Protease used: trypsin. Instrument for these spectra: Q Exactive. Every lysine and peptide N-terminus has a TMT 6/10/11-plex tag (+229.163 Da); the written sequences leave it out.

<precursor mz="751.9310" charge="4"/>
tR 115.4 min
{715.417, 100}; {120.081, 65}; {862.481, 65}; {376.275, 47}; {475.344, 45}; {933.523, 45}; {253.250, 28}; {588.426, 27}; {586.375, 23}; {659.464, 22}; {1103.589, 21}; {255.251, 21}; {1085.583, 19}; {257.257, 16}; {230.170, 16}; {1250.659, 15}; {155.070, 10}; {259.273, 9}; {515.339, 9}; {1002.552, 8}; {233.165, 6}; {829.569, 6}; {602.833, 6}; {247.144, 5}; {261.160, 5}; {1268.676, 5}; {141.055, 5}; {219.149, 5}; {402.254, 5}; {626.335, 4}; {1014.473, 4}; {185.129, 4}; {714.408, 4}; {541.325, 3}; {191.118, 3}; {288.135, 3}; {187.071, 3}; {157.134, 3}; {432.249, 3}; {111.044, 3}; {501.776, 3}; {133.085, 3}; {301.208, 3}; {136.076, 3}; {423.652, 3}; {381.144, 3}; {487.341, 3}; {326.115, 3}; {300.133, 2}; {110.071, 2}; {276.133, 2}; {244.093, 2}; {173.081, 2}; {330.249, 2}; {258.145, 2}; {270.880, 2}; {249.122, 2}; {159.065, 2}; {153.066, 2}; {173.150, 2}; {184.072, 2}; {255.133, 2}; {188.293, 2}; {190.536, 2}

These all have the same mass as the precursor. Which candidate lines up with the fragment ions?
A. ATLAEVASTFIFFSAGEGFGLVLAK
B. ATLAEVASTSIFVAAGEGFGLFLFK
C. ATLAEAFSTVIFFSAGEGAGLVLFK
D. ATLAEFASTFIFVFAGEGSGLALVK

Chosen: D (ATLAEFASTFIFVFAGEGSGLALVK).

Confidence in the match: 99%
Labelled peaks: 120.08 imm(F), 157.13 int LA-CO, 185.13 int LA, 187.07 int GE, 219.15 int FV-CO, 230.17 cleaved tag, 233.17 int FI-CO, 244.09 int GEG, 247.14 int FV, 249.12 int TF, 258.15 int SGL, 261.16 int FI, 276.13 int FAG, 301.21 b1, 376.28 y1, 402.25 b2, 475.34 y2, 487.34 a3, 515.34 b3, 586.38 b4, 588.43 y3, 659.46 y4, 715.42 b5, 829.57 y6, 862.48 b6, 933.52 b7, 1002.55 b8-H2O, 1103.59 b9-H2O, 1250.66 b10-H2O, 1268.68 b10